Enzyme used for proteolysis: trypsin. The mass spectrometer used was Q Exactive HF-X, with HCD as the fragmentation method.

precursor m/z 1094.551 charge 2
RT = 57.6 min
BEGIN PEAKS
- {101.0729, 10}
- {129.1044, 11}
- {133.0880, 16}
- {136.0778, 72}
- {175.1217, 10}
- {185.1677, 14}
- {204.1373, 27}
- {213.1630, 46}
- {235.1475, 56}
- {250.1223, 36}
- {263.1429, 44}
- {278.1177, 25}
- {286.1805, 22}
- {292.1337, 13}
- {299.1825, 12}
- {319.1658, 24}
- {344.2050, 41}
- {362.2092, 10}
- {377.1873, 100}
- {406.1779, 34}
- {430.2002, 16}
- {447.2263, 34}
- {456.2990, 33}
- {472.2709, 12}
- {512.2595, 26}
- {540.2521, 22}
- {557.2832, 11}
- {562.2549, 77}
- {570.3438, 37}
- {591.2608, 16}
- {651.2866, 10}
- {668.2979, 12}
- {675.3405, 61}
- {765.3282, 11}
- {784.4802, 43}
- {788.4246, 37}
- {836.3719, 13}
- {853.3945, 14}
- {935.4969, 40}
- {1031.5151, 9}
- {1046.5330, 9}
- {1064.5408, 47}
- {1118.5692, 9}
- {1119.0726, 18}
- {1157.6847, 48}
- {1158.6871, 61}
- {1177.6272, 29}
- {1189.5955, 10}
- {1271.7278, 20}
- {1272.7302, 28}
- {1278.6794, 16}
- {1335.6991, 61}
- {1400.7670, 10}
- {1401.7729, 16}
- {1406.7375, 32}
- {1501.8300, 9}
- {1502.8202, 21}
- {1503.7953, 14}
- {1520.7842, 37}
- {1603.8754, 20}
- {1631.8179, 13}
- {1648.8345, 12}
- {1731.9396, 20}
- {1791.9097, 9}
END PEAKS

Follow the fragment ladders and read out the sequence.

The precursor ion (m/z 1094.551, charge 2+) has a neutral mass of 2187.087 Da.

The y series goes from the C-terminus, and its starting value is water plus a proton (19.018):
y2 204.1373: +185.1195 = maybe G + K; order not shown
y3 319.1658: +115.0285 = D
y4 447.2263: +128.0605 = Q
y5 562.2549: +115.0286 = D
y6 675.3405: +113.0856 = L/I
y7 788.4246: +113.0841 = L/I
y8 935.4969: +147.0723 = F
y9 1064.5408: +129.0439 = E
y10 1177.6272: +113.0864 = L/I
y11 1278.6794: +101.0522 = T
y12 1335.6991: +57.0197 = G
y13 1406.7375: +71.0384 = A
y14 1520.7842: +114.0467 = N
y15 1648.8345: +128.0503 = Q
Subtract the last y ion from the whole peptide (MH+): 539.26 = a stretch of undetermined residues

The b ladder begins at 1.007 (a proton) and is read from the N-terminus:
b2 263.1429: +262.1356 = maybe V + Y; order not shown
b3 377.1873: +114.0444 = N
b4 540.2521: +163.0648 = Y
b(n) 853.3945: +313.1424 = a stretch of undetermined residues

Partial sequence: <gap 262.1356>NYQNAGTLEFLLDQD<gap 185.1195>. L stands for leucine or isoleucine, which have the same mass.

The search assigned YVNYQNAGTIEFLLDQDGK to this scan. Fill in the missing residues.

YV weighs 262.132, for the gap of 262.1356.
GK weighs 185.116, for the gap of 185.1195.
Total: 2187.048 Da calculated, 2187.087 Da from the precursor.

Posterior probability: 99%
Assignments:
y2 204.1373
y3 319.1658
y4 447.2263
y5 562.2549
y6 675.3405
y7 788.4246
y8 935.4969
y9 1064.5408
y10 1177.6272
y11 1278.6794
y12 1335.6991
y13 1406.7375
y14 1520.7842
y15 1648.8345
b2 263.1429
b3 377.1873
b4 540.2521
b7 853.3945
y1-H2O 129.1044
y4-NH3 430.2002
y9-H2O 1046.5330
y15-NH3 1631.8179
b5-NH3 651.2866
b6-NH3 765.3282
b7-NH3 836.3719
a2 235.1475
a4 512.2595
int NY-CO 250.1223
int NY 278.1177
int YQ 292.1337
int NYQ 406.1779
Imm-Q 101.0729
Imm-Y 136.0778
Looks chimeric with: VIMIGATTENPYITINPAIR (2+), giving y1 175.1217, b2 213.1630, b3 344.2050, y4 456.2990, y5 570.3438, y7 784.4802, y10 1157.6847, y11 1271.7278, y12 1400.7670, y13 1501.8300